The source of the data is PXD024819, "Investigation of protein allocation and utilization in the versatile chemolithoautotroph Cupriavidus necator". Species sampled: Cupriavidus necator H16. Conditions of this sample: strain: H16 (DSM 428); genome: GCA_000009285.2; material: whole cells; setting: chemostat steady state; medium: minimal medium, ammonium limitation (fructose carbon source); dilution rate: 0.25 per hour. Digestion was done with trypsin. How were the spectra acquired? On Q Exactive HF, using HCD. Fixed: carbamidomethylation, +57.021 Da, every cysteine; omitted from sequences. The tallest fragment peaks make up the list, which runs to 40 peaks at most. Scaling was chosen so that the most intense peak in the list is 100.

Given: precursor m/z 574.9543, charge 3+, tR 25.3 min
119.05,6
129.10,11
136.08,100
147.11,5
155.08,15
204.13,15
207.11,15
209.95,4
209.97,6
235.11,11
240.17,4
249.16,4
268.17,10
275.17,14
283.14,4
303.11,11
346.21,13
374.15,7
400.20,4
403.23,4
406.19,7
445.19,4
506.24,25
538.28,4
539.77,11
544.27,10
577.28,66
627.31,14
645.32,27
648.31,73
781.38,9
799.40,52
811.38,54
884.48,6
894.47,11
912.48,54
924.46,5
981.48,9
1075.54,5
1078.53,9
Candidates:
- KTDQATPGLYAACAAGK, probability 99%
PTMs: only the fixed ones | Formula: C73H119N21O25S | Monoisotopic mass: 1721.8407 Da | Explained intensity: 95% | Taxon: Cupriavidus necator | Stretches of unproven order: K1-A5
Peak labels: y1 at 147.11; y2 at 204.13; y3 at 275.17; y4 at 346.21; y5 at 506.24; y6 at 577.28; y7 at 648.31; y8 at 811.38; y8++ at 406.19; y9 at 924.46; y10 at 981.48; y11 at 1078.53; y11++ at 539.77; b5 at 544.27; b6 at 645.32; b8 at 799.40; b8++ at 400.20; b9 at 912.48; b10 at 1075.54; b10++ at 538.28; y1-H2O at 129.10; b6-H2O at 627.31; b8-H2O at 781.38; b9-H2O at 894.47; a9 at 884.48; internal PG at 155.08; internal YA-CO at 207.11; internal YA at 235.11; internal PGL at 268.17; internal AAC at 303.11; internal AACA at 374.15; Imm-Y at 136.08